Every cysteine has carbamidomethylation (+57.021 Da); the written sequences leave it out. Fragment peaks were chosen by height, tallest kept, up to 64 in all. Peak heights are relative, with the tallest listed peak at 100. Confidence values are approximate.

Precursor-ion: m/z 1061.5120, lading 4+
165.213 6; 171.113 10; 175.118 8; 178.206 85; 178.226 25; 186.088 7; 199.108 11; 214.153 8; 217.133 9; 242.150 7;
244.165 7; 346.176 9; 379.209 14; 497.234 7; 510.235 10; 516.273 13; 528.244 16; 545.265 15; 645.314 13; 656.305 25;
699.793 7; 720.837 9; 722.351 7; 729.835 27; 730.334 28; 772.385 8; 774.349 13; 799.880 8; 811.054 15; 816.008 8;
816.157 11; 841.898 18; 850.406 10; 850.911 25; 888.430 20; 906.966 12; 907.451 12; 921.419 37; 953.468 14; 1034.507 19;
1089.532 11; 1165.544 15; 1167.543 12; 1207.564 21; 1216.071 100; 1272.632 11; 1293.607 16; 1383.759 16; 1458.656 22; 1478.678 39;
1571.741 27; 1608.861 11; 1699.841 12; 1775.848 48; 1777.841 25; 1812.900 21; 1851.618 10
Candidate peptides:
  TPFITHPGYDTGNGIQLPGTSGQQPTVGQQMIFEEHGFR	90%
Chemical formula: C188H280N52O59S | Calculated mass: 4242.0229 Da | Explained intensity: 64% | Protein: Fibronectin (FN1, G7N8U7) | Neutral mass: 4242.019 Da | Order taken from the database: T1-P2, I4-G14, G19-Q24, P25-V27, G28-Q29, G37-F38
Peaks accounted for:
175.118 y1
379.209 y3
516.273 y4
645.314 y5
774.349 y6
921.419 y7
1034.507 y8
1165.544 y9
1293.607 y10
1478.678 y12
1775.848 y15
888.430 y15 2+
1167.543 y21 2+
1216.071 y22 2+
811.054 y22 3+
1272.632 y23 2+
199.108 b2
346.176 b3
1458.656 b14
729.835 b14 2+
1571.741 b15
850.406 b16 2+
1812.900 b17
906.966 b17 2+
1207.564 y22-NH3 2+
720.837 b14-H2O 2+
841.898 b16-NH3 2+
171.113 a2
186.088 GQ internal
214.153 IQ-CO internal
242.150 IQ internal
528.244 PGTSGQ internal
730.334 b14 2+ iso1

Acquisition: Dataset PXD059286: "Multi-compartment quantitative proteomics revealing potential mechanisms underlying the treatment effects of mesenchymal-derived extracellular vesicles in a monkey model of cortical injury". organism=Macaca mulatta. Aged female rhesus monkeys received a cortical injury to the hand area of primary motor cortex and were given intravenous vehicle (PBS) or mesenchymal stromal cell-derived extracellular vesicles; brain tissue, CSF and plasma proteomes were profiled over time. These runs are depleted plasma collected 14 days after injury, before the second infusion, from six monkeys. Experimental condition: material: depleted plasma; health: cortical injury of primary motor cortex; time: 14 days after injury (before second infusion). Protein cleavage by trypsin. Peptides were fragmented with HCD and the spectra were recorded on Orbitrap Fusion Lumos.